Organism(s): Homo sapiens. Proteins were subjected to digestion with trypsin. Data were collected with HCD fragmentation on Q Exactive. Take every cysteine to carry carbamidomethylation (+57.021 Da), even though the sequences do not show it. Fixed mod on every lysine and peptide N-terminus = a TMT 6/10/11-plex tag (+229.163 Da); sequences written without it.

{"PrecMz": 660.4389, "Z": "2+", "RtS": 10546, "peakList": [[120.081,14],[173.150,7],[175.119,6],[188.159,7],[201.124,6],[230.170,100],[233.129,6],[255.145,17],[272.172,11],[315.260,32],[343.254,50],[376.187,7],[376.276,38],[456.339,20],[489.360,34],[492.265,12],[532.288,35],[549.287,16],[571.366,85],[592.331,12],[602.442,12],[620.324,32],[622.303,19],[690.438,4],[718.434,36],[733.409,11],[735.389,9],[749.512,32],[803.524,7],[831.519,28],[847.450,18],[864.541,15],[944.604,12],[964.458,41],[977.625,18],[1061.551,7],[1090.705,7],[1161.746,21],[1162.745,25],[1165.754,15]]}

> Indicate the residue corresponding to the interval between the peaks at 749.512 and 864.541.
That is a gap of 115.029, so it matches aspartate (D) (residue mass 115.027).

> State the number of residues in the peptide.
A total of 7 residues.

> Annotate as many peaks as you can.
y1: 376.276
y2: 489.360
y3: 602.442
y4: 749.512
y5: 864.541
y6: 977.625
b1: 343.254
b2: 456.339
b3: 571.366
b4: 718.434
b5: 831.519
b6: 944.604
a1: 315.260
a4: 690.438
a5: 803.524
internal-LDF: 376.187
imm. F: 120.081
whole tag: 230.170

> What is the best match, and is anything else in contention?
LLDFILK
Assignment confidence: 90%
Could also be: LLDFLIK, 5%

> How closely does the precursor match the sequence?
The error is +0.2 ppm, given a calculated m/z of 660.4388.

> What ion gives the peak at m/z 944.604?
The identity of the m/z 944.604 peak is b6: the first 6 residues (LLDFIL), charge 1+.

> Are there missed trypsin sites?
No, none.

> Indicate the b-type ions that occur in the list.
b1, b2, b3, b4, b5 and b6.